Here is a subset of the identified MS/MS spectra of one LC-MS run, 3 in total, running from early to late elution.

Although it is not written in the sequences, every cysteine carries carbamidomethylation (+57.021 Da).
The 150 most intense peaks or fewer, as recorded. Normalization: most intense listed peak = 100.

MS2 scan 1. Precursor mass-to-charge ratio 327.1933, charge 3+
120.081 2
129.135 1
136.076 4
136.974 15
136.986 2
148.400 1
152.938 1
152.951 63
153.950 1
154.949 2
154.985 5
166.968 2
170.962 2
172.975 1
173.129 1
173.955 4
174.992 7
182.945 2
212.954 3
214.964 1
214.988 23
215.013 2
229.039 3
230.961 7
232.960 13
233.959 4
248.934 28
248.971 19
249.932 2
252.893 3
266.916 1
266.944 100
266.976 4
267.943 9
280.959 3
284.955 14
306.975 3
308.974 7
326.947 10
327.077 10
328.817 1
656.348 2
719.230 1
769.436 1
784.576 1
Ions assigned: 656.348: y6; 769.436: y7
Peptide matches:
1. LPLSVAHSR (confidence 90%)
Calculated monoisotopic mass: 978.5611 Da; From protein: Calmodulin-binding transcription activator 2 (CAMTA2, O94983); Taxon: Homo sapiens

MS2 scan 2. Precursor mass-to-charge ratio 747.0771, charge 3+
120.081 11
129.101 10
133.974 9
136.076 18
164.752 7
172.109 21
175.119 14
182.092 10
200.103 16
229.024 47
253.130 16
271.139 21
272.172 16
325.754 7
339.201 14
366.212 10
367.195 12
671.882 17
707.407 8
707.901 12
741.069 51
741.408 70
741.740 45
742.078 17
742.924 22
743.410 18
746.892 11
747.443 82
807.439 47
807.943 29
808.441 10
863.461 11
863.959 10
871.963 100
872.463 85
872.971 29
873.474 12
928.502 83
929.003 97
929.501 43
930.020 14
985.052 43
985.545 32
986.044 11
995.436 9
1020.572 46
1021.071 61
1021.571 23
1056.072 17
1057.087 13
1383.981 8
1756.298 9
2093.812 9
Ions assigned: 120.081: immonium F; 172.109: a2; 175.119: y1; 182.092: b2-H2O; 200.103: b2; 253.130: b3-H2O; 271.139: b3; 366.212: b4-H2O; 367.195: b4-NH3; 671.882: y12++; 707.407: y13++; 741.069: precursor-H2O+++; 741.408: precursor-H2O+++ isotope; 741.740: precursor-H2O+++ 2nd isotope; 742.078: precursor-H2O+++ 3rd isotope; 742.924: y14++; 807.439: y15++; 807.943: y15++ isotope; 808.441: y15++ 2nd isotope; 863.461: y16-NH3++; 863.959: y16-NH3++ isotope; 871.963: y16++; 872.463: y16++ isotope; 872.971: y16++ 2nd isotope; 873.474: y16++ 3rd isotope; 928.502: y17++; 929.003: y17++ isotope; 929.501: y17++ 2nd isotope; 985.052: y18++; 985.545: y18++ isotope; 986.044: y18++ 2nd isotope; 1020.572: y19++; 1021.071: y19++ isotope; 1021.571: y19++ 2nd isotope; 1056.072: y20++
Peptide matches:
1. QAALLEEAALLAERFPAQAAR (confidence 99%)
Calculated monoisotopic mass: 2238.2121 Da; From protein: Spectrin beta chain, non-erythrocytic 4 (SPTBN4, Q9H254); Taxon: Homo sapiens

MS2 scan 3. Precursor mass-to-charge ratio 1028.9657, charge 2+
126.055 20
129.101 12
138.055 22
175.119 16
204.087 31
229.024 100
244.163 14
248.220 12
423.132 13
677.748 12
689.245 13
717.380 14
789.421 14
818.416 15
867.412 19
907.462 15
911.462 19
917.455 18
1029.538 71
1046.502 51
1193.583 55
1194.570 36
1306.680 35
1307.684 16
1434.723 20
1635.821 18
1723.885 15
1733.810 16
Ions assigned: 175.119: y1; 423.132: int(DCF); 717.380: y6; 917.455: y8; 1046.502: y9; 1193.583: y10; 1306.680: y11; 1307.684: y11 isotope; 1434.723: y12
Peptide matches:
1. AEDCFQLFEEASQVVER (confidence 90%)
Calculated monoisotopic mass: 2055.9208 Da; From protein: Nesprin-1 (SYNE1, Q8NF91); Taxon: Homo sapiens

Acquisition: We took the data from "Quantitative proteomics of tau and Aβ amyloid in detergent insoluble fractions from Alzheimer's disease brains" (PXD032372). The sample was prepared from Homo sapiens. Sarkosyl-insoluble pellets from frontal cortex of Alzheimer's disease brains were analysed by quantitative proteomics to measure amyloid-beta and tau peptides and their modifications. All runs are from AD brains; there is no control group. Digestion of the proteins employed trypsin. Instrument used: Orbitrap Eclipse. Fragmentation used: HCD.